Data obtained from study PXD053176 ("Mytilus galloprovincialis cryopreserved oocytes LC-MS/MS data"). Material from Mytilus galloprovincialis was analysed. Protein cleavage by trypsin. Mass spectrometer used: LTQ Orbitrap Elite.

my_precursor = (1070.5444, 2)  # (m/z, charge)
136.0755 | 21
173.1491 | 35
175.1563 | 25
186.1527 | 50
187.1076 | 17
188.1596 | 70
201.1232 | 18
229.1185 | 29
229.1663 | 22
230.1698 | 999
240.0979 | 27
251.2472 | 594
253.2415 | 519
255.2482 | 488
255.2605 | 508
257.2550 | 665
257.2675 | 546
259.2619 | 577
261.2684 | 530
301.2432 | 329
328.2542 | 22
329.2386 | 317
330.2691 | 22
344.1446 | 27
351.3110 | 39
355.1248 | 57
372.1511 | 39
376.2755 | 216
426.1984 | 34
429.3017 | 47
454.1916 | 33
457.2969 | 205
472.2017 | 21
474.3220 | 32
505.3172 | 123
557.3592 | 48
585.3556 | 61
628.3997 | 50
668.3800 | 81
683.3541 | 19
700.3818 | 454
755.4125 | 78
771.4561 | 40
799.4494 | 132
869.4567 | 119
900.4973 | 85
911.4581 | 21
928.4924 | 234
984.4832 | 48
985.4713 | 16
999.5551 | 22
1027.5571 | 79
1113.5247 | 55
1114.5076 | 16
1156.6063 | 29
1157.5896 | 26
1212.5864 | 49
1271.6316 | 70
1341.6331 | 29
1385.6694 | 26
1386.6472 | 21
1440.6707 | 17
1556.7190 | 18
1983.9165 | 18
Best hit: (+229.16)-VQQDVEVEDNSYEK(+229.16) [99%]
Theoretical neutral mass: 2139.0737 Da; Mass error: +0.2 ppm; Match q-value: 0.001; Source protein: U3 small nucleolar RNA-associated protein 19 (MGAL_10B074405, A0A8B6CMH0); Location: 416-429; Organism: Mytilus galloprovincialis; Precursor neutral mass: 2139.074 Da
Annotated peaks: 376.2755 y1 +K(+229.16), 505.3172 y2 +E, 668.3800 y3 +Y, 755.4125 y4 +S, 869.4567 y5 +N, 984.4832 y6 +D, 1113.5247 y7 +E, 1212.5864 y8 +V, 1341.6331 y9 +E, 329.2386 b1 +(+229.16)-V, 457.2969 b2 +Q, 585.3556 b3 +Q, 700.3818 b4 +D, 799.4494 b5 +V, 928.4924 b6 +E, 1027.5571 b7 +V, 1156.6063 b8 +E, 1271.6316 b9 +D, 1385.6694 b10 +N, 683.3541 b4-17, 911.4581 b6-17, 301.2432 a1, 429.3017 a2, 557.3592 a3, 771.4561 a5, 900.4973 a6, 344.1446 internal DVE, 372.1511 internal QQD, 472.2017 internal QDVE, 136.0755 imm(Y), 230.1698 whole tag